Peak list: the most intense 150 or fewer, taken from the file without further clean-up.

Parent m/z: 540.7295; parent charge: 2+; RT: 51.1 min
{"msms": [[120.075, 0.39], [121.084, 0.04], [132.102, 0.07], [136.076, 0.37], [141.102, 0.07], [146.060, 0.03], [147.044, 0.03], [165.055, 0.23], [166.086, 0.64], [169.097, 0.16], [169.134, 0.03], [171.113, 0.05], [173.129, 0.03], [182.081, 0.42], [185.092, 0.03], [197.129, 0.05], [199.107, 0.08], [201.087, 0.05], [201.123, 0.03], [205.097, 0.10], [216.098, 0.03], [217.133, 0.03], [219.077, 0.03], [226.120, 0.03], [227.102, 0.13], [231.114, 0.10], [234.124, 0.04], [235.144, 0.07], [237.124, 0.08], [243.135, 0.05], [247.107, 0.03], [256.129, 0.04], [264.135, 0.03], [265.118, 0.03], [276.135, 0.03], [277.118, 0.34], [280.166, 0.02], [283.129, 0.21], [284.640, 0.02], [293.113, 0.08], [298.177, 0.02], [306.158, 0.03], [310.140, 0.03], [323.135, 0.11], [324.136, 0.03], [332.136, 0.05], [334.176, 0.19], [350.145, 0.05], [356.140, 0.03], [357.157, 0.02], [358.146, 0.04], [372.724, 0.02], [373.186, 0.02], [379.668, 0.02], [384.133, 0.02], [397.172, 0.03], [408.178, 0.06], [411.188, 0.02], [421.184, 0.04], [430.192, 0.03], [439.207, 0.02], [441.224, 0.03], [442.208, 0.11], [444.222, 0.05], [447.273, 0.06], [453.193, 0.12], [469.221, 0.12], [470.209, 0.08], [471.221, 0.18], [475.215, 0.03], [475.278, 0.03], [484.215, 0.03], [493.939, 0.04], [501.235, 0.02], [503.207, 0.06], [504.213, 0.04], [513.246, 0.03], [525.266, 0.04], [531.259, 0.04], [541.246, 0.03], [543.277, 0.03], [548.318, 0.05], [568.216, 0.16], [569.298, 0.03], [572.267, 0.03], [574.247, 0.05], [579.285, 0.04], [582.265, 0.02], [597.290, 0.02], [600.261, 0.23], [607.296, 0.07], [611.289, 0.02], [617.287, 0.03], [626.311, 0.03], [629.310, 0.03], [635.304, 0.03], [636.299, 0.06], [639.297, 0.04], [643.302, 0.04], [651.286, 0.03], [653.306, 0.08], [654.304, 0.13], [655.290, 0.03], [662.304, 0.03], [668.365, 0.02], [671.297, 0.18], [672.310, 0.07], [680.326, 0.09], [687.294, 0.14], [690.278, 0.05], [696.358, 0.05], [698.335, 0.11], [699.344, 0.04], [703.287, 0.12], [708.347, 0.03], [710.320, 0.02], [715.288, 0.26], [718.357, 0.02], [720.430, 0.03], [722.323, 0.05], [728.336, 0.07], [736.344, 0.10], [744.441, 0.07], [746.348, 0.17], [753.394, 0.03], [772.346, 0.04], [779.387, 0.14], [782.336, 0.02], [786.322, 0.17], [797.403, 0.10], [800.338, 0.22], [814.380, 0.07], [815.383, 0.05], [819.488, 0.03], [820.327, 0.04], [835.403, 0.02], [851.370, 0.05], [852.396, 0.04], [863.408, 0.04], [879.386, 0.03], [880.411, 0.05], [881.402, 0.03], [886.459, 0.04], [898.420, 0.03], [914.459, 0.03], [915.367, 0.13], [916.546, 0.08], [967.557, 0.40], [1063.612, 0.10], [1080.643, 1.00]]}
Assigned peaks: 166.086 y1; 185.092 a2; 277.118 y2-H2O; 332.136 b3-H2O; 350.145 b3; 358.146 b6^2; 421.184 b4; 568.216 b5; 651.286 b6-CH4SO; 687.294 a6; 715.288 b6; 722.323 b7-CH4SO; 786.322 b7; 851.370 b8-CH4SO; 915.367 b8
ID: DPHAM[Oxidation]FAEF
Estimated confidence: very strong, 99%
Other possibilities: n/a
PTMs: oxidation on M5 | Precursor mass error: +5.7 ppm | Backbone bonds with an ion: 6 of 8 | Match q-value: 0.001 | Protein: DnaJ homolog subfamily B member 1 (DNAJB1, P25685) | Position in protein: 97-105 | Species: Homo sapiens | Neutral mass: 1079.444 Da

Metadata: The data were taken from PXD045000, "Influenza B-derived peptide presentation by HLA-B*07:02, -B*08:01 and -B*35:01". Source organism: Homo sapiens. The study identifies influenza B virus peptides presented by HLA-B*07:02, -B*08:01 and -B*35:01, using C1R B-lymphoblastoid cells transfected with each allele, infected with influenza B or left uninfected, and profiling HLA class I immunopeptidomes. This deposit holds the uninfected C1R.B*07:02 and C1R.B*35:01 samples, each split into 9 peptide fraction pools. No enzymatic digestion preceded the measurement of these peptides. Instrument of acquisition: Q Exactive.